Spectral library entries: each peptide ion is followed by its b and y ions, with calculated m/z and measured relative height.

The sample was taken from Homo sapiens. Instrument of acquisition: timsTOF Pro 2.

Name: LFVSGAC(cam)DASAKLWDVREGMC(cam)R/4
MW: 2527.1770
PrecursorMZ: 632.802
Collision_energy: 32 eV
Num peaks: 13
261.160 50 b2
454.215 100 y7^2+
661.311 23 y10^2+
725.358 43 y11^2+
760.877 31 y12^2+
804.393 21 y13^2+
839.911 28 y14^2+
860.922 55 b16^2+
897.425 29 y15^2+
977.440 36 y16^2+
1041.469 21 y18^2+
1084.985 19 y19^2+
1321.614 50 y10

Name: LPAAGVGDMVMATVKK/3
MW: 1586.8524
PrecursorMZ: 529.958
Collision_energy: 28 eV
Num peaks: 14
238.166 72 y4^2+
275.208 70 y2
475.324 56 y4
509.308 16 b6
546.361 15 y5
677.401 100 y6
681.357 26 b8
737.891 70 y15^2+
776.470 59 y7
907.510 52 y8
911.466 12 b10
1079.559 91 y10
1178.627 26 y11
1235.649 14 y12

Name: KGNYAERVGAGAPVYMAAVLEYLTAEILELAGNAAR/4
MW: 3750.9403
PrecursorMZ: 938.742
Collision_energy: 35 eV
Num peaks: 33
246.156 51 y2
317.193 8 y3
431.236 45 y4
457.756 40 y9^2+
463.230 43 b4
488.254 54 b9^2+
488.258 91 y5
559.295 71 y6
578.820 16 y11^2+
587.802 75 b12^2+
636.328 100 b13^2+
672.379 33 y7
685.862 39 b14^2+
801.421 65 y8
832.914 40 b16^2+
903.951 38 b18^2+
914.505 37 y9
953.486 56 b19^2+
1010.028 18 b20^2+
1027.589 23 y10
1074.549 46 b21^2+
1156.081 18 b22^2+
1156.632 43 y11
1174.596 23 b12
1212.623 42 b23^2+
1227.669 21 y12
1263.146 17 b24^2+
1298.665 30 b25^2+
1328.717 26 y13
1363.186 20 b26^2+
1419.728 20 b27^2+
1476.270 19 b28^2+
1661.363 16 b32^2+

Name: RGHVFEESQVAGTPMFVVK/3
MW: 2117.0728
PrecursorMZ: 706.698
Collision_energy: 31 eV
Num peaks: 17
299.166 13 b5^2+
360.709 63 y6^2+
363.688 27 b6^2+
428.209 66 b7^2+
535.754 100 b9^2+
585.289 76 b10^2+
597.326 13 b5
620.807 56 b11^2+
649.318 16 b12^2+
720.411 65 y6
726.368 12 b6
821.459 50 y7
878.480 32 y8
949.518 33 y9
1048.586 29 y10
1070.501 68 b9
1176.645 46 y11